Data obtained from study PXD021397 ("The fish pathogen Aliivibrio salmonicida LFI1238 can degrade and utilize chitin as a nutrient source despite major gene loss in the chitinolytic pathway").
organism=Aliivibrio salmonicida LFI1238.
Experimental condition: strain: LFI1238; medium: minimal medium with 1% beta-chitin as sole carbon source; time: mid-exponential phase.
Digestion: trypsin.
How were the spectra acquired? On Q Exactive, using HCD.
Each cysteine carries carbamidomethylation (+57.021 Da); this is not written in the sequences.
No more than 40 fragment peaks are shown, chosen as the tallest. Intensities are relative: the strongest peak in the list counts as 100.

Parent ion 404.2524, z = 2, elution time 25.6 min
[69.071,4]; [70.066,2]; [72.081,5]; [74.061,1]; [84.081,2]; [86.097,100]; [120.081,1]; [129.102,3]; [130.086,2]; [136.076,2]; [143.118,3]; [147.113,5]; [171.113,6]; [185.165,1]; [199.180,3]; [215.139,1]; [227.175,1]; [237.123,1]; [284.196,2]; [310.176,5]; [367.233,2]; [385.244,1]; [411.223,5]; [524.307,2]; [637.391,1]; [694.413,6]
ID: IGLITYK (99%)
Mods: none
Elemental formula: C39H66N8O10
Precursor error: +0.1 ppm
Intensity explained: 90%
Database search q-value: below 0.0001
Source protein: Phosphomethylpyrimidine synthase (thiC, B6EGV1)
Position in protein: 509-515
Species: Aliivibrio salmonicida
Annotated peaks:
[69.071,4] "?"; [70.066,2] "?"; [72.081,5] "?"; [74.061,1] "imm. T"; [84.081,2] "imm. K-NH3"; [86.097,100] "imm. L/I"; [120.081,1] "?"; [129.102,3] "y1-H2O"; [130.086,2] "y1-NH3"; [136.076,2] "imm. Y"; [143.118,3] "a2"; [147.113,5] "y1"; [171.113,6] "b2"; [185.165,1] "?"; [199.180,3] "LI-CO internal"; [215.139,1] "IT internal"; [227.175,1] "LI internal"; [237.123,1] "?"; [284.196,2] "b3"; [310.176,5] "y2"; [367.233,2] "?"; [385.244,1] "GLIT internal"; [411.223,5] "y3"; [524.307,2] "y4"; [637.391,1] "y5"; [694.413,6] "y6"